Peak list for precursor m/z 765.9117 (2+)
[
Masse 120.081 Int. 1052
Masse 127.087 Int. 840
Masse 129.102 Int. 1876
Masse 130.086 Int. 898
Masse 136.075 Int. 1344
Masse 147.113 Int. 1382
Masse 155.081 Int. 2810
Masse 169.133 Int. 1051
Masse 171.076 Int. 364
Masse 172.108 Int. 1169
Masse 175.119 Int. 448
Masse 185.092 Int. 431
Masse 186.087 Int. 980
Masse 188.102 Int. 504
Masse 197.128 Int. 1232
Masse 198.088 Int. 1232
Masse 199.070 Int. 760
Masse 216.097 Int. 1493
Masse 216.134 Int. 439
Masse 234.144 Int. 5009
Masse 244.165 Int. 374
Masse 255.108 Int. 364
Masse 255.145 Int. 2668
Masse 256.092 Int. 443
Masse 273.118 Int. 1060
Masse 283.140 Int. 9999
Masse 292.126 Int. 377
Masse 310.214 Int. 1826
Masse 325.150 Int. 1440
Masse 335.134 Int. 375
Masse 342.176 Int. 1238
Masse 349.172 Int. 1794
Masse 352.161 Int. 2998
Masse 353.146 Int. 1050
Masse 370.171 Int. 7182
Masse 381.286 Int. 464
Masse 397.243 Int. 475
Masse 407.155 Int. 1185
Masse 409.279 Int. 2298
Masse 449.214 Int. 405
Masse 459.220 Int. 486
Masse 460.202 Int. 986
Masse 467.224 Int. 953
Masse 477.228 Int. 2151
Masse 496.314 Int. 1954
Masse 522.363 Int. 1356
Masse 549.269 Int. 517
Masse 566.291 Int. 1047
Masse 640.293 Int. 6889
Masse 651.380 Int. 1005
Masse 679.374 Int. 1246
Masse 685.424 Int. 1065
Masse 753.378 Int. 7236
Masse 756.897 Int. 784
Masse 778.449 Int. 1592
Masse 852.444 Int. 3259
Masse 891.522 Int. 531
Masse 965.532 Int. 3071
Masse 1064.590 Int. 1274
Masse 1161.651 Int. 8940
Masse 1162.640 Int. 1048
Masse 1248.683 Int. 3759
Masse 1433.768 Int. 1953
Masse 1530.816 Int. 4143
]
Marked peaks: 127.087 = a2; 129.102 = y1-H2O; 130.086 = y1-NH3; 136.075 = Imm-Y; 147.113 = y1; 155.081 = b2; 169.133 = internal PV-CO; 185.092 = internal SP; 186.087 = internal GQ; 188.102 = internal QS-CO; 197.128 = internal PV; 198.088 = internal QS-H2O; 216.097 = internal QS; 216.134 = y2-H2O; 234.144 = y2; 255.108 = internal GQS-H2O; 255.145 = a3; 273.118 = internal GQS; 283.140 = b3; 292.126 = internal YQ; 310.214 = internal PVL; 342.176 = a4; 349.172 = y3; 352.161 = b4-H2O; 353.146 = b4-NH3; 370.171 = b4; 397.243 = internal SPVL; 407.155 = internal YQD; 409.279 = internal PVLV; 449.214 = b5-H2O; 459.220 = y4-H2O; 460.202 = y4-NH3; 467.224 = b5; 477.228 = y4; 522.363 = internal PVLVI; 549.269 = b6-NH3; 566.291 = b6; 640.293 = y5; 651.380 = a7; 679.374 = b7; 685.424 = internal PVLVIY; 753.378 = y6; 756.897 = prec-H2O²⁺; 778.449 = b8; 852.444 = y7; 891.522 = b9; 965.532 = y8; 1064.590 = y9; 1161.651 = y10; 1248.683 = y11; 1433.768 = y13; 1530.816 = prec
Peptide call: PGQSPVLVIYQDSK (prob. 0.99)
PTMs: none
Monoisotopic mass: 1529.8090 Da
Explained intensity: 92%
Cleavages seen: 13 of 13
Source protein: Immunoglobulin lambda variable 3-1 (IGLV3-1, P01715)
Location: 58-71
Neutral mass: 1529.809 Da

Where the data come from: The sample material stems from Homo sapiens. CSF 50 ul, RapigestSF denaturation, DTT reduction, IAM alkylation, overnight trypsin digestion, desalting; nanoLC (EASY-nLC 1000) Q Exactive Plus, 120 min gradient, DDA HCD. Sample conditions: material: cerebrospinal fluid. Peptides were generated by digestion with trypsin. The peak lists were processed by MaxQuant, which moves fragments of known charge to their 1+ m/z.